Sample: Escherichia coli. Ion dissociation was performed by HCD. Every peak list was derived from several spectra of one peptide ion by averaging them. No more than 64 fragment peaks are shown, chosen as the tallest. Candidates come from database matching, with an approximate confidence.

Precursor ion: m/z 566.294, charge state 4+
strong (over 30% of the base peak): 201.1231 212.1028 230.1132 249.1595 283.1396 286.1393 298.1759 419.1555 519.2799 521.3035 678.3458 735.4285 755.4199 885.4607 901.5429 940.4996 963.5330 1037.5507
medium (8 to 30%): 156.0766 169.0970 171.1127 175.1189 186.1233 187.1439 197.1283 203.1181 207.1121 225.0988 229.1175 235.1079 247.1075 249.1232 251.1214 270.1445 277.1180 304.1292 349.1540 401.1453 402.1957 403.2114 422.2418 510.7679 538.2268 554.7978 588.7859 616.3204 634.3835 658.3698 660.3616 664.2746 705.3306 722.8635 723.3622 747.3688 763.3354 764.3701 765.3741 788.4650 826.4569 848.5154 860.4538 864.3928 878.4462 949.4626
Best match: [+57.0215]-IYTKDISFEAPNAPHVFQK
Probability correct: 85%
Competing matches: IYTK[+57.0215]DISFEAPNAPHVFQK - 10%; IYTKD[+57.0215]ISFEAPNAPHVFQK - 5%
Formula: C105H156N26O30
Theoretical neutral mass: 2261.1481 Da
Intensity explained: 31%
Cleavages seen: 10 of 18
Organism: Escherichia coli
Residues whose order the peaks leave open: Y2-D5, I6-E9, F17-K19
Interpreted peaks under the best match: 422.2418 (y3) | 521.3035 (y4) | 658.3698 (y5) | 755.4199 (y6) | 826.4569 (y7) | 940.4996 (y8) | 1037.5507 (y9) | 519.2799 (y9^2) | 554.7978 (y10^2) | 171.1127 (b1) | 678.3458 (b5) | 510.7679 (y9-NH3^2) | 860.4538 (b7-H2O) | 283.1396 (APN internal) | 616.3204 (PNAPHV internal)